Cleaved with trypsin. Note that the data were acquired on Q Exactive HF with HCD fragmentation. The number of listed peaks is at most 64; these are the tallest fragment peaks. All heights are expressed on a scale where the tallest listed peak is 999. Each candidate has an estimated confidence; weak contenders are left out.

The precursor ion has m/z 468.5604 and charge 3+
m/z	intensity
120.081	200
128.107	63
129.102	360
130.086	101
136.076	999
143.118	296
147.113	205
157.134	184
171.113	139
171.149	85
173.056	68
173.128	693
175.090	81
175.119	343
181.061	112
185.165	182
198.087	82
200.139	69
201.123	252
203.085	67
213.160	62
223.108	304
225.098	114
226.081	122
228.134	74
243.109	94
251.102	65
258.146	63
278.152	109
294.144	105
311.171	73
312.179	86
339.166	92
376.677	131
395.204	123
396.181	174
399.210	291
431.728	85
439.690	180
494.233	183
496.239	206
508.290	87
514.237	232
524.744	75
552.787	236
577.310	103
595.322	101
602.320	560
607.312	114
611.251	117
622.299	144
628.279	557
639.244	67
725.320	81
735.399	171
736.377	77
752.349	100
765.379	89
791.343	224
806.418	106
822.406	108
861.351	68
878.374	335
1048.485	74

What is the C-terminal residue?
R = arginine.

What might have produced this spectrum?
QNLGLSYNDSHR (prob. 99%)

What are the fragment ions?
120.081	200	?
128.107	63	?
129.102	360	?
130.086	101	?
136.076	999	Y immonium
143.118	296	internal LG-CO
147.113	205	?
157.134	184	?
171.113	139	internal LG
171.149	85	?
173.056	68	?
173.128	693	internal LS-CO
175.090	81	?
175.119	343	y1
181.061	112	?
185.165	182	?
198.087	82	?
200.139	69	internal NL-CO
201.123	252	internal LS
203.085	67	?
213.160	62	?
223.108	304	internal SY-CO
225.098	114	b2-H2O
226.081	122	b2-NH3
228.134	74	internal NL
243.109	94	b2
251.102	65	internal SY
258.146	63	internal GLS
278.152	109	?
294.144	105	?
311.171	73	?
312.179	86	y2
339.166	92	b3-NH3
376.677	131	?
395.204	123	b4-H2O
396.181	174	?
399.210	291	y3
431.728	85	?
439.690	180	y7 2+
494.233	183	?
496.239	206	?
508.290	87	b5-H2O
514.237	232	y4
524.744	75	y9 2+
552.787	236	?
577.310	103	?
595.322	101	b6-H2O
602.320	560	?
607.312	114	?
611.251	117	y5-NH3
622.299	144	?
628.279	557	y5
639.244	67	?
725.320	81	?
735.399	171	?
736.377	77	?
752.349	100	?
765.379	89	?
791.343	224	y6
806.418	106	?
822.406	108	?
861.351	68	y7-NH3
878.374	335	y7
1048.485	74	y9

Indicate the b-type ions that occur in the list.
b2.

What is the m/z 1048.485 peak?
m/z 1048.485 is identified as y9, representing the last 9 residues (GLSYNDSHR), charge 1+.

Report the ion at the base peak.
Peak at m/z 136.076, assigned Y immonium: the immonium ion of tyrosine.

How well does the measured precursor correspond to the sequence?
Error in ppm: +0.3 (calculated m/z 468.5603).